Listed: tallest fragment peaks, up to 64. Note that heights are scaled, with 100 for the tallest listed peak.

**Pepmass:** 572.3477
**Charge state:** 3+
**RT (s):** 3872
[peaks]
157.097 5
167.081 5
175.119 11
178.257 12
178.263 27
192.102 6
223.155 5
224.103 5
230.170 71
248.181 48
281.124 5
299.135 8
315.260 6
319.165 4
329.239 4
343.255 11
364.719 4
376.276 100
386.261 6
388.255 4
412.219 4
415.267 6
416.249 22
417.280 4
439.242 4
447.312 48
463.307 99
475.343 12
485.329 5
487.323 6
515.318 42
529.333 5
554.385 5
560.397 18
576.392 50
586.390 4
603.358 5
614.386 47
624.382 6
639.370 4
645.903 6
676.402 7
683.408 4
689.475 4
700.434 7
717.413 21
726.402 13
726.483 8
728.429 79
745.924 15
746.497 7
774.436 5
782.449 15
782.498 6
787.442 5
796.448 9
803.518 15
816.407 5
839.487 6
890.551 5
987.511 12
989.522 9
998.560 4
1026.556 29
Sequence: [+229.1629]-WVVNPSGGLISK[+229.1629]
Assignment confidence: 0.99
Modifications: a TMT 6/10/11-plex tag on the N-terminus and a TMT 6/10/11-plex tag on K12; Formula: C74[13C]8H133N17[15N]2O20; Calculated monoisotopic mass: 1714.0183 Da; Error: +1.7 ppm; Explained intensity: 59%; Neutral mass: 1714.021 Da
Peak labels: 376.28 is y1, 463.31 is y2, 576.39 is y3, 689.48 is y4, 746.50 is y5, 803.52 is y6, 890.55 is y7, 416.25 is b1, 515.32 is b2, 614.39 is b3, 728.43 is b4, 1026.56 is b8, 223.16 is y2-H2O²⁺, 388.26 is a1, 487.32 is a2, 586.39 is a3, 700.43 is a4, 998.56 is a8, 281.12 is internal NPS-H2O, 299.14 is internal NPS, 412.22 is internal PSGGL, 230.17 is intact tag
Probable second peptide in the scan: [+229.1629]-VFYSIMR [z=2] - 175.12 is y1, 639.37 is b3, 726.40 is b4, 816.41 is y6, 839.49 is b5

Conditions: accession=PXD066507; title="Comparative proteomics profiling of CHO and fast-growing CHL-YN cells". Origin (species): Cricetulus griseus. Experimental condition: tmt channels: CHO-K1-IgG cells, CHL-YN-IgG cells, lung tissue (triplicates); fraction: 23. Proteins were subjected to digestion with trypsin. Instrument and fragmentation method: Orbitrap Fusion Lumos, HCD.